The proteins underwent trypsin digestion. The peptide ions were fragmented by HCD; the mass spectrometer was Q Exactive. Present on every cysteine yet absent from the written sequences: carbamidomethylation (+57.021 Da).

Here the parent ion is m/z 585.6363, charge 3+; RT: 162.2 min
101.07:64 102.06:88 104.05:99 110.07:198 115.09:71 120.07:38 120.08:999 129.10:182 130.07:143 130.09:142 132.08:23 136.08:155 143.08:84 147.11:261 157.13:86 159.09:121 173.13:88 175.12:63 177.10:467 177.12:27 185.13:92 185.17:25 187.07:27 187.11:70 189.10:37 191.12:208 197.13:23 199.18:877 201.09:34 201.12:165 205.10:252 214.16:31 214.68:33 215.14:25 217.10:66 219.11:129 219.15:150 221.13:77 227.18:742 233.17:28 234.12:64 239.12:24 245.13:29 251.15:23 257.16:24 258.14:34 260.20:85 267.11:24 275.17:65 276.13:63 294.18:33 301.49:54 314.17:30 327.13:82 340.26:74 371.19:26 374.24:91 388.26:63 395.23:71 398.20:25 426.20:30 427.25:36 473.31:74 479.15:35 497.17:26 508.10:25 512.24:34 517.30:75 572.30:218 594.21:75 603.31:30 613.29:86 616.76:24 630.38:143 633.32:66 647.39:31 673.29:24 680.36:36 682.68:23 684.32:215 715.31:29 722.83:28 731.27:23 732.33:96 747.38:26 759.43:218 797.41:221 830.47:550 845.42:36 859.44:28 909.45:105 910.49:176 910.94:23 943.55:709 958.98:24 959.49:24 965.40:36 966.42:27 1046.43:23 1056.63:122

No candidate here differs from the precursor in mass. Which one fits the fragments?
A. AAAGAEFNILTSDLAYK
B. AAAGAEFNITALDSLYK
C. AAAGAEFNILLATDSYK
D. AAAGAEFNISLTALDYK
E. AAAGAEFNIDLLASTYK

C, i.e. AAAGAEFNILLATDSYK.

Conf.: 0.99
Fragment ions: 102.06 imm(E), 115.09 a2, 120.08 imm(F), 129.10 y1-H2O, 130.09 y1-NH3, 136.08 imm(Y), 143.08 b2, 147.11 y1, 340.26 internal ILL, 512.24 y4, 613.29 y5, 684.32 y6, 715.31 b8-NH3, 732.33 b8, 797.41 y7, 845.42 b9, 910.49 y8